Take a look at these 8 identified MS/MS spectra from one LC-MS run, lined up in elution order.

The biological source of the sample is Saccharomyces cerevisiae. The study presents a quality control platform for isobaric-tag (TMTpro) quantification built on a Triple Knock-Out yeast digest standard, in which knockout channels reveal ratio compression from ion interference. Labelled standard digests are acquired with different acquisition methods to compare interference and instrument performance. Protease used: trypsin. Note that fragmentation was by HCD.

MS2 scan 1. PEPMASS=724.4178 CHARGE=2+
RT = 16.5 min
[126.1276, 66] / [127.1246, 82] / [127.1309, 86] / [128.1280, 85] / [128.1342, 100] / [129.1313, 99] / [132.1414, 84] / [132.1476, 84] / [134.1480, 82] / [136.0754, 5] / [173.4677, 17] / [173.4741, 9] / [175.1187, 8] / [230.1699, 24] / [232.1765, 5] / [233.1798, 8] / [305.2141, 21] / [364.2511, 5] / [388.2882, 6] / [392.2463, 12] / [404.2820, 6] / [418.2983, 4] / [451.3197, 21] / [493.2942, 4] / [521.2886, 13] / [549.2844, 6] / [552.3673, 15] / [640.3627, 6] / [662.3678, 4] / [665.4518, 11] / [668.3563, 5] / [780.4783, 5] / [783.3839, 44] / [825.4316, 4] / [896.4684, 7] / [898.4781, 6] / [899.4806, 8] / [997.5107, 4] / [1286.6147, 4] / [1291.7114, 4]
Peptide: [iTRAQ8plex]-SEFDLTK[iTRAQ8plex]
Chance of being right: 90%
Precursor error: +2.1 ppm
Backbone bonds with an ion: 6 of 6
Fragment ions:
[126.1276, 66] <?> / [127.1246, 82] <?> / [127.1309, 86] <?> / [128.1280, 85] <?> / [128.1342, 100] <?> / [129.1313, 99] <?> / [132.1414, 84] <?> / [132.1476, 84] <?> / [134.1480, 82] <?> / [136.0754, 5] <?> / [173.4677, 17] <?> / [173.4741, 9] <?> / [175.1187, 8] <?> / [230.1699, 24] <?> / [232.1765, 5] <?> / [233.1798, 8] <?> / [305.2141, 21] <tag ion> / [364.2511, 5] <a1> / [388.2882, 6] <?> / [392.2463, 12] <b1> / [404.2820, 6] <?> / [418.2983, 4] <?> / [451.3197, 21] <y1> / [493.2942, 4] <a2> / [521.2886, 13] <b2> / [549.2844, 6] <?> / [552.3673, 15] <y2> / [640.3627, 6] <a3> / [662.3678, 4] <?> / [665.4518, 11] <y3> / [668.3563, 5] <b3> / [780.4783, 5] <y4> / [783.3839, 44] <b4> / [825.4316, 4] <?> / [896.4684, 7] <b5> / [898.4781, 6] <?> / [899.4806, 8] <?> / [997.5107, 4] <b6> / [1286.6147, 4] <?> / [1291.7114, 4] <?>

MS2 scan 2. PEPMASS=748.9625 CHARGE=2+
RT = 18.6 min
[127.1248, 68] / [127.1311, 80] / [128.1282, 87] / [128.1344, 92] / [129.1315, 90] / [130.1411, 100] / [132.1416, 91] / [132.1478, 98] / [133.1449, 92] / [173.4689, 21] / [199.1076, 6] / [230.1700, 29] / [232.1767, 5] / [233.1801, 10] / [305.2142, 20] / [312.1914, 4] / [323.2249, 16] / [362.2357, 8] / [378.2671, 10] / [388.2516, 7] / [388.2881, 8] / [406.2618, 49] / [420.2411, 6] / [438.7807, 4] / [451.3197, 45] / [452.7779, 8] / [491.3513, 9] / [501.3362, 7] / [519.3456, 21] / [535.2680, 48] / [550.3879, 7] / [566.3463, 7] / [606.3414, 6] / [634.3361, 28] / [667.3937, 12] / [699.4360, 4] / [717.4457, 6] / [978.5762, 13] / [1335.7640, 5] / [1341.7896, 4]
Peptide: [iTRAQ8plex]-TLPTITDK[iTRAQ8plex]
Chance of being right: 90%
Precursor error: +2.2 ppm
Backbone bonds with an ion: 6 of 7
Fragment ions:
[127.1248, 68] <?> / [127.1311, 80] <?> / [128.1282, 87] <?> / [128.1344, 92] <?> / [129.1315, 90] <?> / [130.1411, 100] <?> / [132.1416, 91] <?> / [132.1478, 98] <?> / [133.1449, 92] <?> / [173.4689, 21] <?> / [199.1076, 6] <?> / [230.1700, 29] <?> / [232.1767, 5] <?> / [233.1801, 10] <?> / [305.2142, 20] <tag ion> / [312.1914, 4] <?> / [323.2249, 16] <?> / [362.2357, 8] <?> / [378.2671, 10] <a1> / [388.2516, 7] <?> / [388.2881, 8] <?> / [406.2618, 49] <b1> / [420.2411, 6] <?> / [438.7807, 4] <?> / [451.3197, 45] <y1> / [452.7779, 8] <?> / [491.3513, 9] <a2> / [501.3362, 7] <b2-H2O> / [519.3456, 21] <b2> / [535.2680, 48] <?> / [550.3879, 7] <?> / [566.3463, 7] <y2> / [606.3414, 6] <?> / [634.3361, 28] <?> / [667.3937, 12] <y3> / [699.4360, 4] <b4-H2O> / [717.4457, 6] <b4> / [978.5762, 13] <y6> / [1335.7640, 5] <?> / [1341.7896, 4] <?>

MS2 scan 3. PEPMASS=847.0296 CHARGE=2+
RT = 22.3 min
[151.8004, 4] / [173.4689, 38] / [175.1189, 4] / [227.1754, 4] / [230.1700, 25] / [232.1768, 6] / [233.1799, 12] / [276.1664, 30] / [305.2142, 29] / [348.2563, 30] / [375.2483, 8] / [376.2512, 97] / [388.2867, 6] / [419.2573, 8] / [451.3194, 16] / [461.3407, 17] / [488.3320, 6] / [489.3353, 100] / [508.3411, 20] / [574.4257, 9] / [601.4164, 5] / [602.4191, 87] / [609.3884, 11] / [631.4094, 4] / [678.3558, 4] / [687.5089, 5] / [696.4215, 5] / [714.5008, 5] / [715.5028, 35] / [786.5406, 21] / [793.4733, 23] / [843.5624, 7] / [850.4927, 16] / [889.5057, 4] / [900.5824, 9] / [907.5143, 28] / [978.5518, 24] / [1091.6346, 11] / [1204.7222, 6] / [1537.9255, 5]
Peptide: [iTRAQ8plex]-AILLAGGPSTGK[iTRAQ8plex]
Chance of being right: 99%
Precursor error: +3.0 ppm
Backbone bonds with an ion: 11 of 11
Fragment ions:
[151.8004, 4] <?> / [173.4689, 38] <?> / [175.1189, 4] <?> / [227.1754, 4] <IL internal> / [230.1700, 25] <?> / [232.1768, 6] <?> / [233.1799, 12] <?> / [276.1664, 30] <?> / [305.2142, 29] <tag ion> / [348.2563, 30] <a1> / [375.2483, 8] <?> / [376.2512, 97] <b1> / [388.2867, 6] <?> / [419.2573, 8] <?> / [451.3194, 16] <y1> / [461.3407, 17] <a2> / [488.3320, 6] <?> / [489.3353, 100] <b2> / [508.3411, 20] <y2> / [574.4257, 9] <a3> / [601.4164, 5] <?> / [602.4191, 87] <b3> / [609.3884, 11] <y3> / [631.4094, 4] <?> / [678.3558, 4] <?> / [687.5089, 5] <a4> / [696.4215, 5] <y4> / [714.5008, 5] <?> / [715.5028, 35] <b4> / [786.5406, 21] <b5> / [793.4733, 23] <y5> / [843.5624, 7] <b6> / [850.4927, 16] <y6> / [889.5057, 4] <y7-H2O> / [900.5824, 9] <b7> / [907.5143, 28] <y7> / [978.5518, 24] <y8> / [1091.6346, 11] <y9> / [1204.7222, 6] <y10> / [1537.9255, 5] <?>

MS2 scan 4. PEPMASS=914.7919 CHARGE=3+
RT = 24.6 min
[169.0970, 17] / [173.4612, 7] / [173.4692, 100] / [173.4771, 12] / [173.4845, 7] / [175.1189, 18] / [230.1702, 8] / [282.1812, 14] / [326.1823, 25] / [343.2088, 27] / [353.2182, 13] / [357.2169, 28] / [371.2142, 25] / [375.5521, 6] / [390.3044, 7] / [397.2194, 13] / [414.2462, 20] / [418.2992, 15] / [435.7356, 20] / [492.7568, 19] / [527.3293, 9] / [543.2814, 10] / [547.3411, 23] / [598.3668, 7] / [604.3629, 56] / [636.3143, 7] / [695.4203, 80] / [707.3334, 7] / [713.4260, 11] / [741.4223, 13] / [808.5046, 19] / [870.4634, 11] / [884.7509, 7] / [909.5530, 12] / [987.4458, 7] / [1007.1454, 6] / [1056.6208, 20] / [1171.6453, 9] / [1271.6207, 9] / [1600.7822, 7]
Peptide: [iTRAQ8plex]-LEGHENTGEGNEDFTLPAIAPAR
Chance of being right: 99%
Precursor error: -0.9 ppm
Backbone bonds with an ion: 18 of 22
Fragment ions:
[169.0970, 17] <PA internal> / [173.4612, 7] <?> / [173.4692, 100] <?> / [173.4771, 12] <?> / [173.4845, 7] <?> / [175.1189, 18] <y1> / [230.1702, 8] <?> / [282.1812, 14] <LPA internal> / [326.1823, 25] <y3-NH3> / [343.2088, 27] <y3> / [353.2182, 13] <PAIA internal> / [357.2169, 28] <?> / [371.2142, 25] <b4^2> / [375.5521, 6] <?> / [390.3044, 7] <a1> / [397.2194, 13] <y4-NH3> / [414.2462, 20] <y4> / [418.2992, 15] <b1> / [435.7356, 20] <b5^2> / [492.7568, 19] <b6^2> / [527.3293, 9] <y5> / [543.2814, 10] <b7^2> / [547.3411, 23] <b2> / [598.3668, 7] <y6> / [604.3629, 56] <b3> / [636.3143, 7] <b9^2> / [695.4203, 80] <y7> / [707.3334, 7] <?> / [713.4260, 11] <a4> / [741.4223, 13] <b4> / [808.5046, 19] <y8> / [870.4634, 11] <b5> / [884.7509, 7] <?> / [909.5530, 12] <y9> / [987.4458, 7] <?> / [1007.1454, 6] <?> / [1056.6208, 20] <y10> / [1171.6453, 9] <y11> / [1271.6207, 9] <b9> / [1600.7822, 7] <?>

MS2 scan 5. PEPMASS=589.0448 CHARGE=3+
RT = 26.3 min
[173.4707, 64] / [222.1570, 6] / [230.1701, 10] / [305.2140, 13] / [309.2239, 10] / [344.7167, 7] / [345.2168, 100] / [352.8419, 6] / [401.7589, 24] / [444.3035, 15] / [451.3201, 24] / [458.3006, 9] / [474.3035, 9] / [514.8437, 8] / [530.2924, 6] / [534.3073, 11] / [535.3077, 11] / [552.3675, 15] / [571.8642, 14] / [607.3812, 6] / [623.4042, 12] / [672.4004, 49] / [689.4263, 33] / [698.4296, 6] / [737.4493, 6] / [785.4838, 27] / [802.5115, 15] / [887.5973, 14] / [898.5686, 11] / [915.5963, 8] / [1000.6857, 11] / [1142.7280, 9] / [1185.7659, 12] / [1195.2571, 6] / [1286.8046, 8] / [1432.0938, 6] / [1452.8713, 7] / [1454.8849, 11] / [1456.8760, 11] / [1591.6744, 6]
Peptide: [iTRAQ8plex]-RLDLILNATK[iTRAQ8plex]
Chance of being right: 99%
Precursor error: +2.4 ppm
Backbone bonds with an ion: 7 of 9
Fragment ions:
[173.4707, 64] <?> / [222.1570, 6] <?> / [230.1701, 10] <?> / [305.2140, 13] <tag ion> / [309.2239, 10] <?> / [344.7167, 7] <?> / [345.2168, 100] <b3^2> / [352.8419, 6] <?> / [401.7589, 24] <b4^2> / [444.3035, 15] <?> / [451.3201, 24] <y1> / [458.3006, 9] <b5^2> / [474.3035, 9] <?> / [514.8437, 8] <b6^2> / [530.2924, 6] <?> / [534.3073, 11] <?> / [535.3077, 11] <?> / [552.3675, 15] <y2> / [571.8642, 14] <b7^2> / [607.3812, 6] <b8^2> / [623.4042, 12] <y3> / [672.4004, 49] <b3-NH3> / [689.4263, 33] <b3> / [698.4296, 6] <?> / [737.4493, 6] <y4> / [785.4838, 27] <b4-NH3> / [802.5115, 15] <b4> / [887.5973, 14] <a5> / [898.5686, 11] <b5-NH3> / [915.5963, 8] <b5> / [1000.6857, 11] <?> / [1142.7280, 9] <b7> / [1185.7659, 12] <?> / [1195.2571, 6] <?> / [1286.8046, 8] <y9-H2O> / [1432.0938, 6] <?> / [1452.8713, 7] <?> / [1454.8849, 11] <?> / [1456.8760, 11] <?> / [1591.6744, 6] <?>

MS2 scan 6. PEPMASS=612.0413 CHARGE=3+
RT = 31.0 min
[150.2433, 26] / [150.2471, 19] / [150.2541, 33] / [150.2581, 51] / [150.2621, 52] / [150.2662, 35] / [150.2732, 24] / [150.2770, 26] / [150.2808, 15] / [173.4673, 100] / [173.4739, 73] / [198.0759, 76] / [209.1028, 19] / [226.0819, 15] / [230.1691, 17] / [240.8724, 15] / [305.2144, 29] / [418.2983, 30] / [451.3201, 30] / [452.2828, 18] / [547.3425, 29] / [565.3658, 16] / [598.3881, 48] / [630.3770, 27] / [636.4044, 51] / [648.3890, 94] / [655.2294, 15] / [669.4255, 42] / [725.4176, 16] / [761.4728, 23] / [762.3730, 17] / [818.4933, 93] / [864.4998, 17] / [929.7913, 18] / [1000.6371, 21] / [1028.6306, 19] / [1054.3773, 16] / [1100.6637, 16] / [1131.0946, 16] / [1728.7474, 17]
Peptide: [iTRAQ8plex]-LETLGPLHAFK[iTRAQ8plex]
Chance of being right: 99%
Precursor error: +2.6 ppm
Backbone bonds with an ion: 9 of 10
Fragment ions:
[150.2433, 26] <?> / [150.2471, 19] <?> / [150.2541, 33] <?> / [150.2581, 51] <?> / [150.2621, 52] <?> / [150.2662, 35] <?> / [150.2732, 24] <?> / [150.2770, 26] <?> / [150.2808, 15] <?> / [173.4673, 100] <?> / [173.4739, 73] <?> / [198.0759, 76] <?> / [209.1028, 19] <?> / [226.0819, 15] <?> / [230.1691, 17] <?> / [240.8724, 15] <?> / [305.2144, 29] <tag ion> / [418.2983, 30] <b1> / [451.3201, 30] <y1> / [452.2828, 18] <?> / [547.3425, 29] <b2> / [565.3658, 16] <?> / [598.3881, 48] <y2> / [630.3770, 27] <b3-H2O> / [636.4044, 51] <?> / [648.3890, 94] <b3> / [655.2294, 15] <?> / [669.4255, 42] <y3> / [725.4176, 16] <?> / [761.4728, 23] <b4> / [762.3730, 17] <?> / [818.4933, 93] <b5> / [864.4998, 17] <?> / [929.7913, 18] <?> / [1000.6371, 21] <a7> / [1028.6306, 19] <b7> / [1054.3773, 16] <?> / [1100.6637, 16] <?> / [1131.0946, 16] <?> / [1728.7474, 17] <?>

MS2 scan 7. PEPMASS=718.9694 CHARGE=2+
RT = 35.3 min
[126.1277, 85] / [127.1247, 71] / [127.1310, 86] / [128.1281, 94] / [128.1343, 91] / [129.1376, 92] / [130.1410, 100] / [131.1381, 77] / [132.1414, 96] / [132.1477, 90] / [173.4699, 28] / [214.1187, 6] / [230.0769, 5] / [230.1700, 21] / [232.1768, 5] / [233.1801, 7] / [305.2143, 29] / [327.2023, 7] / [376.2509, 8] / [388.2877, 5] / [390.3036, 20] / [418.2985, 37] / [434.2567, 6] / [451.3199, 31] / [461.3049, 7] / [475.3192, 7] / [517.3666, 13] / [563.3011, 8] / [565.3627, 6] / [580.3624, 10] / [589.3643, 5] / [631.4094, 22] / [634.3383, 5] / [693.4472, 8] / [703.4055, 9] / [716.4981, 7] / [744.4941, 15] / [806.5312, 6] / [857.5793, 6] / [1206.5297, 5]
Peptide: [iTRAQ8plex]-LVNLLEK[iTRAQ8plex]
Chance of being right: 90%
Precursor error: +1.3 ppm
Backbone bonds with an ion: 6 of 6
Fragment ions:
[126.1277, 85] <?> / [127.1247, 71] <?> / [127.1310, 86] <?> / [128.1281, 94] <?> / [128.1343, 91] <?> / [129.1376, 92] <?> / [130.1410, 100] <?> / [131.1381, 77] <?> / [132.1414, 96] <?> / [132.1477, 90] <?> / [173.4699, 28] <?> / [214.1187, 6] <?> / [230.0769, 5] <?> / [230.1700, 21] <?> / [232.1768, 5] <?> / [233.1801, 7] <?> / [305.2143, 29] <tag ion> / [327.2023, 7] <?> / [376.2509, 8] <?> / [388.2877, 5] <?> / [390.3036, 20] <a1> / [418.2985, 37] <b1> / [434.2567, 6] <?> / [451.3199, 31] <y1> / [461.3049, 7] <?> / [475.3192, 7] <?> / [517.3666, 13] <b2> / [563.3011, 8] <?> / [565.3627, 6] <?> / [580.3624, 10] <y2> / [589.3643, 5] <?> / [631.4094, 22] <b3> / [634.3383, 5] <?> / [693.4472, 8] <y3> / [703.4055, 9] <?> / [716.4981, 7] <a4> / [744.4941, 15] <b4> / [806.5312, 6] <y4> / [857.5793, 6] <b5> / [1206.5297, 5] <?>

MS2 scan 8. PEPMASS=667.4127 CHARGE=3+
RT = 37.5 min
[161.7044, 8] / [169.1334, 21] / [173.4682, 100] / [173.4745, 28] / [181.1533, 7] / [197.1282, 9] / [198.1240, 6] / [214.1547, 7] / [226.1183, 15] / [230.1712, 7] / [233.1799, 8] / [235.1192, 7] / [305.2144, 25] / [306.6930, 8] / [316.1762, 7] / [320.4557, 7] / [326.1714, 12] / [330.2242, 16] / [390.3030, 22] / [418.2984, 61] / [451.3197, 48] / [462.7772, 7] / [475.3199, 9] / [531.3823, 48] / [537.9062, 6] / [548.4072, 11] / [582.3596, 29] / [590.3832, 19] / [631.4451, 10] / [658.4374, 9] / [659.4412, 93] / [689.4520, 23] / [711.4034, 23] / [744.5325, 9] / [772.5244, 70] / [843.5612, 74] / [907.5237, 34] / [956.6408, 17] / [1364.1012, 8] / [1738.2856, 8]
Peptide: [iTRAQ8plex]-LLQLALHPVEMK[iTRAQ8plex]
Chance of being right: 99%
Precursor error: +2.5 ppm
Backbone bonds with an ion: 10 of 11
Fragment ions:
[161.7044, 8] <?> / [169.1334, 21] <PV-CO internal> / [173.4682, 100] <?> / [173.4745, 28] <?> / [181.1533, 7] <?> / [197.1282, 9] <PV internal> / [198.1240, 6] <?> / [214.1547, 7] <?> / [226.1183, 15] <?> / [230.1712, 7] <?> / [233.1799, 8] <?> / [235.1192, 7] <HP internal> / [305.2144, 25] <tag ion> / [306.6930, 8] <?> / [316.1762, 7] <?> / [320.4557, 7] <?> / [326.1714, 12] <PVE internal> / [330.2242, 16] <?> / [390.3030, 22] <a1> / [418.2984, 61] <b1> / [451.3197, 48] <y1> / [462.7772, 7] <?> / [475.3199, 9] <?> / [531.3823, 48] <b2> / [537.9062, 6] <?> / [548.4072, 11] <?> / [582.3596, 29] <y2> / [590.3832, 19] <?> / [631.4451, 10] <a3> / [658.4374, 9] <?> / [659.4412, 93] <b3> / [689.4520, 23] <?> / [711.4034, 23] <y3> / [744.5325, 9] <a4> / [772.5244, 70] <b4> / [843.5612, 74] <b5> / [907.5237, 34] <y5> / [956.6408, 17] <b6> / [1364.1012, 8] <?> / [1738.2856, 8] <?>